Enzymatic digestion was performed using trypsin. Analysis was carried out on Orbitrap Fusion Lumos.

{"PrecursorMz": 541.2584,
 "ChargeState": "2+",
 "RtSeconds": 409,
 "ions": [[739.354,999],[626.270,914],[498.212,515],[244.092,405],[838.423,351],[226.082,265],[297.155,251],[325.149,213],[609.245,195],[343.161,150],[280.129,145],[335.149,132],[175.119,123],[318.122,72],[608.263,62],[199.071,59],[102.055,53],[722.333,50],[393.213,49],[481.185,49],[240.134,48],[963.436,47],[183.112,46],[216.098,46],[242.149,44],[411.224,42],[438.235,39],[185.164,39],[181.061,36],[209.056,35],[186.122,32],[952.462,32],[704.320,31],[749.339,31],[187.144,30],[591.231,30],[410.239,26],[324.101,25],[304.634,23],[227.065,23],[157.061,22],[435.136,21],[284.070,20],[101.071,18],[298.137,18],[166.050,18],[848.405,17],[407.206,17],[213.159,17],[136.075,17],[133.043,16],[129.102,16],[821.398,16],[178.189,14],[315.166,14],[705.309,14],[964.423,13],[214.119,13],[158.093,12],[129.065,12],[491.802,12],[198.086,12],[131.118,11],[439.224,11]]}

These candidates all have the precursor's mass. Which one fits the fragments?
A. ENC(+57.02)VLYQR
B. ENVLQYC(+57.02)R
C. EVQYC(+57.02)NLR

B
Matches among the b and y ions: 4 for A, 9 for B and 2 for C.

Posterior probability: 99%
Assigned peaks:
y1+: 175.12
y2+: 335.15
y3+: 498.21
y4+: 626.27
y5+: 739.35
y6+: 838.42
y7+: 952.46
b2+: 244.09
b3+: 343.16
y1-NH3+: 158.09
y2-NH3+: 318.12
y3-NH3+: 481.19
y4-H2O+: 608.26
y4-NH3+: 609.25
y5-NH3+: 722.33
y6-NH3+: 821.40
b2-H2O+: 226.08
b2-NH3+: 227.07
b3-H2O+: 325.15
b4-H2O+: 438.24
a1+: 102.06
a2+: 216.10
a3+: 315.17
int. VL-CO: 185.16
int. NV-CO: 186.12
int. VL: 213.16
int. NV: 214.12
int. LQ: 242.15
int. YC(+57.02): 324.10
Q immonium: 101.07
C(cam) immonium: 133.04
Y immonium: 136.08